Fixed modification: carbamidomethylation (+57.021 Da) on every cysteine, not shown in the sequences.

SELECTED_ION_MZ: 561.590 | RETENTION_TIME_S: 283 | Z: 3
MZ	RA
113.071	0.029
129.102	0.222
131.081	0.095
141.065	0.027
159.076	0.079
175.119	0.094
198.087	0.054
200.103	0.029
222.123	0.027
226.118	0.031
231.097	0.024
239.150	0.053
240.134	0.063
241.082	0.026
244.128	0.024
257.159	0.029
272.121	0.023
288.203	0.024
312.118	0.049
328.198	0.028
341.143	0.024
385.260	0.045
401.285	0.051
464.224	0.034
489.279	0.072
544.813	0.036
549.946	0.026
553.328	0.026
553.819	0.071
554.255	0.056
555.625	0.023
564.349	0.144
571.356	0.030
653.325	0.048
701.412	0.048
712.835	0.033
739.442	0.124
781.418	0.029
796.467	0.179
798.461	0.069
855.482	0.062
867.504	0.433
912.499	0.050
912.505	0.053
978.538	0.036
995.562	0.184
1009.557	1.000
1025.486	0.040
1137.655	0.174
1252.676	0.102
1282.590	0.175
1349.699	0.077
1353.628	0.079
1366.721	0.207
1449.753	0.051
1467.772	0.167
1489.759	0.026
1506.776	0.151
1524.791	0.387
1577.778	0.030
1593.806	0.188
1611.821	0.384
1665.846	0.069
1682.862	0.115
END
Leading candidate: EEAAGAEDEKVYTDR
ID confidence: 90%
Alternative assignments: n/a
Formula: C69H107N19O30 | Calculated monoisotopic mass: 1681.7431 Da | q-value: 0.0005 | Neutral mass: 1681.748 Da
Fragment annotation: 175.12 -> y1 | 554.26 -> y4 | 653.33 -> y5 | 781.42 -> y6 | 1025.49 -> y8 | 1282.59 -> y11 | 1353.63 -> y12 | 712.84 -> y13++ | 241.08 -> b2-H2O | 312.12 -> b3-H2O | 231.10 -> a2

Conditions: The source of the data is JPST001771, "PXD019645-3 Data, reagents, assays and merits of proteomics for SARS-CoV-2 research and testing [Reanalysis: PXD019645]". Experimental condition: material: cells. Protease: trypsin. Run on Orbitrap Fusion Lumos.